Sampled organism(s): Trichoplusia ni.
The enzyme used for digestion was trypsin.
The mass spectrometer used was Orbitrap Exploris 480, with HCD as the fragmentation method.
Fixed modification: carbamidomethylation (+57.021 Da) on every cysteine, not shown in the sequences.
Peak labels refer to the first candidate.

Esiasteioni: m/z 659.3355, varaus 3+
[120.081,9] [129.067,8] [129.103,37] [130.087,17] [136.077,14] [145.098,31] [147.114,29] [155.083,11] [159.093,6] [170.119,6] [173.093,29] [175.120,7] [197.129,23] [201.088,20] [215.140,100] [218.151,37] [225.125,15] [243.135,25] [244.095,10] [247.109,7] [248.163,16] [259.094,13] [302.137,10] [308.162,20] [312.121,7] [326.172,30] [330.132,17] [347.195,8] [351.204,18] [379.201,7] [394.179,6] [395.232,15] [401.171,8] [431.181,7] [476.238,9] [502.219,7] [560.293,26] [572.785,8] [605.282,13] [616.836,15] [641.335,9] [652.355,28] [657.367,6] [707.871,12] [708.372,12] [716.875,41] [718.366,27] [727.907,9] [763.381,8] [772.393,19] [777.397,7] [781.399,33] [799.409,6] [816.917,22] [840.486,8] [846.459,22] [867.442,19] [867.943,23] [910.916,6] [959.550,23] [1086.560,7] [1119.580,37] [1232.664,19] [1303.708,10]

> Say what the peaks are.
y1-18 at 129.103 | y1-17 at 130.087 | internal TA-28 at 145.098 | y1 at 147.114 | internal TA-18 at 155.083 | internal TA at 173.093 | internal AE at 201.088 | a2 at 215.140 | y2 at 218.151 | b2-18 at 225.125 | b2 at 243.135 | internal EE at 259.094 | internal TAE at 302.137 | internal AEE-18 at 312.121 | b3-18 at 326.172 | internal AEE at 330.132 | y3 at 347.195 | internal AEEA at 401.171 | internal TAEE at 431.181 | y4 at 476.238 | y9^2 at 560.293 | y5 at 605.282 | y10^2 at 616.836 | y11^2 at 652.355 | y12-18^2 at 707.871 | y12-18^2+i at 708.372 | y12^2 at 716.875 | y6 at 718.366 | y13-18^2 at 772.393 | y13^2 at 781.399 | y14^2 at 816.917 | y7 at 846.459 | y15^2 at 867.442 | y15^2+i at 867.943 | y8 at 959.550 | y9 at 1119.580 | y10 at 1232.664 | y11 at 1303.708

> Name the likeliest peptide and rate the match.
- ELTAEEALCLKLEEEAK: confident, 99%

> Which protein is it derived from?
ATP-binding cassette sub-family F member 2 (LOC113499837, A0A7E5W7J7), residues 46 to 62.

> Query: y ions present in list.
y1, y2, y3, y4, y5, y6, y7, y8, y9, y10, y11, y12, y13, y14 and y15.

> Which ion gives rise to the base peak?
m/z 215.140 is identified as a2, representing the first 2 residues (EL), charge 1+, minus CO.

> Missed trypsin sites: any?
1 in total, after K11.